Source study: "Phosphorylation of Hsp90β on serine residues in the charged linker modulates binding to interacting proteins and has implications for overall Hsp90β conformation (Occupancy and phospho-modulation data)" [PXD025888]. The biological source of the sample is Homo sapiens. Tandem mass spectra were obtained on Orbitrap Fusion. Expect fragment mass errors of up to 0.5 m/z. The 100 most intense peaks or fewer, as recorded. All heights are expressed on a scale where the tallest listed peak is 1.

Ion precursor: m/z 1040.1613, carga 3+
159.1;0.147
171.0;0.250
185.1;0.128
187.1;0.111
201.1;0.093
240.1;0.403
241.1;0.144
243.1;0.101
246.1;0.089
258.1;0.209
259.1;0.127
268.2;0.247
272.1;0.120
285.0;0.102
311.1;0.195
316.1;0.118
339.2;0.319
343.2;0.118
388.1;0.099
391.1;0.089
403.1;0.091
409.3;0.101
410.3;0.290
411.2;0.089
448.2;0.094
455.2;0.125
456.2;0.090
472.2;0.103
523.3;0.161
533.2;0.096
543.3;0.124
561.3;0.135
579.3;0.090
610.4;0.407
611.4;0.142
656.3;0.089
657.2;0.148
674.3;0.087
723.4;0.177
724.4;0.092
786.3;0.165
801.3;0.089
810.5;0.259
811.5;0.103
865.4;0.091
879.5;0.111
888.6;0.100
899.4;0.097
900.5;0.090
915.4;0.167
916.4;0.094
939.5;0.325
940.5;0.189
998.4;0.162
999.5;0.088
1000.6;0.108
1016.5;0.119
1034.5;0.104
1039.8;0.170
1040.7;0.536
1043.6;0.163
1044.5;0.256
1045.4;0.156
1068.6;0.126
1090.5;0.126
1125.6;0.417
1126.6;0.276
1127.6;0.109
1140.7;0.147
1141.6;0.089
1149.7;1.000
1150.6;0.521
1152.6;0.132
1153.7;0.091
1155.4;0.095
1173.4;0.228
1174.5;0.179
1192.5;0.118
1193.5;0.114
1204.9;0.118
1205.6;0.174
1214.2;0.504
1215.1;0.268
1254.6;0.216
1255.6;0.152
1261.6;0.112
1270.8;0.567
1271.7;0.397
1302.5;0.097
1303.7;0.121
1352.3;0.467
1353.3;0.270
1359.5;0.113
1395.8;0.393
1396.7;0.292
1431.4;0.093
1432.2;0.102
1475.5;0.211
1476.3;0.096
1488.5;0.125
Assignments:
| m/z | ion |
|---|---|
| 268.2 | y_2+ |
| 339.2 | y_3+ |
| 410.3 | y_4+ |
| 523.3 | y_5+ |
| 610.4 | y_6+ |
| 723.4 | y_7+ |
| 810.5 | y_8+ |
| 939.5 | y_9+ |
| 1068.6 | y_10+ |
| 1125.6 | y_11+ |
| 1254.6 | y_12+ |
| 1043.6 | y_18++ |
| 1149.7 | y_20++ |
| 1214.2 | y_21++ |
| 1270.8 | y_22++ |
| 1352.3 | y_23++ |
| 1395.8 | y_24++ |
| 1431.4 | y_25++ |
| 171.0 | b_2+ |
| 258.1 | b_3+ |
| 579.3 | b_6+ |
| 1090.5 | b_19++ |
| 1155.4 | b_20++ |
| 240.1 | b_3-H2O+ |
| 311.1 | b_4-H2O+ |
| 561.3 | b_6-H2O+ |
| 674.3 | b_7-H2O+ |
| 411.2 | y_4+ iso1 |
| 611.4 | y_6+ iso1 |
| 724.4 | y_7+ iso1 |
| 811.5 | y_8+ iso1 |
| 940.5 | y_9+ iso1 |
| 1126.6 | y_11+ iso1 |
| 1255.6 | y_12+ iso1 |
Likeliest peptide: GLSASYLEPDR(+10.01)YDEEEEGEESISLAAIK(+8.01)
Probability correct: 0.99
PTMs: a heavy SILAC label on R11 and a heavy SILAC label on K28; Elemental formula: C121[13C]12H206N26[15N]6O53; Calculated monoisotopic mass: 3117.4633 Da; Intensity explained: 48%; Backbone bonds with an ion: 19 of 27; Protein match: RNA polymerase-associated protein LEO1 (LEO1, Q8WVC0); Species: Homo sapiens; Precursor neutral mass: 3117.462 Da; Residues the ladder does not order: G1-L2, P9-D10, R11-E16, I27-K28